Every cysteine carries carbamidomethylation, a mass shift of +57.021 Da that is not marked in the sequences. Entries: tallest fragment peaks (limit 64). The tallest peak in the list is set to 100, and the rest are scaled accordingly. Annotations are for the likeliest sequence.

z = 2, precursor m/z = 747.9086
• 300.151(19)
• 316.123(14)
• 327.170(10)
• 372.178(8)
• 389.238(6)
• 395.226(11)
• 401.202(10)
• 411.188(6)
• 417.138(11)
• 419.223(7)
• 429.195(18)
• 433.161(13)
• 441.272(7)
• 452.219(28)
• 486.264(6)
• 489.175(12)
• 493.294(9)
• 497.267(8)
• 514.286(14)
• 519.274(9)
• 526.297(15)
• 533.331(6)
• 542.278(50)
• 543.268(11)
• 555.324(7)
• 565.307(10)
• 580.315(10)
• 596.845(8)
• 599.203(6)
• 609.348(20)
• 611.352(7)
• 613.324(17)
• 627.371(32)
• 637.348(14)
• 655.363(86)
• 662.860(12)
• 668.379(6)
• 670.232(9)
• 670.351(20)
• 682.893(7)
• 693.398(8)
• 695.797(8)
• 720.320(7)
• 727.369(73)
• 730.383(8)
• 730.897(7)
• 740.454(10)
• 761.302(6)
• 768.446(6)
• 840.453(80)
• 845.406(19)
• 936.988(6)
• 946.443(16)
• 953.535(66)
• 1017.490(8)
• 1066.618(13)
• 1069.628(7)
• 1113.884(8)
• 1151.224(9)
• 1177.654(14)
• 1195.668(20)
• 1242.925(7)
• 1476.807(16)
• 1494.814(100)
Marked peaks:
389.238,y3
526.297,y4
613.324,y5
670.351,y6
727.369,y7
840.453,y8
953.535,y9
1066.618,y10
1195.668,y11
662.860,y12^2
300.151,b3
429.195,b4
542.278,b5
655.363,b6
768.446,b7
1177.654,y11-H2O
411.188,b4-H2O
637.348,b6-H2O
401.202,a4
514.286,a5
627.371,a6
740.454,a7
1494.814,p
What it could be: {"GLEELLIGGSHLKE": 0.99}
Error: -4.2 ppm
Explained intensity: 64%
Bonds covered: 10 of 13
Measured neutral mass: 1493.803 Da
Order taken from the database: G1-L2, L12-E14

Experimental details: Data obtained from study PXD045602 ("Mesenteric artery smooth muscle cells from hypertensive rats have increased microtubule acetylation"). Sample origin: Rattus norvegicus. Sample conditions: material: mesenteric artery; extract: anti-acetylated tubulin immunoprecipitation, trypsin and Glu-C digest. Cleavage enzyme: trypsin. Recorded on timsTOF Pro. Fragments with a clear isotope pattern were recalculated as singly charged ions.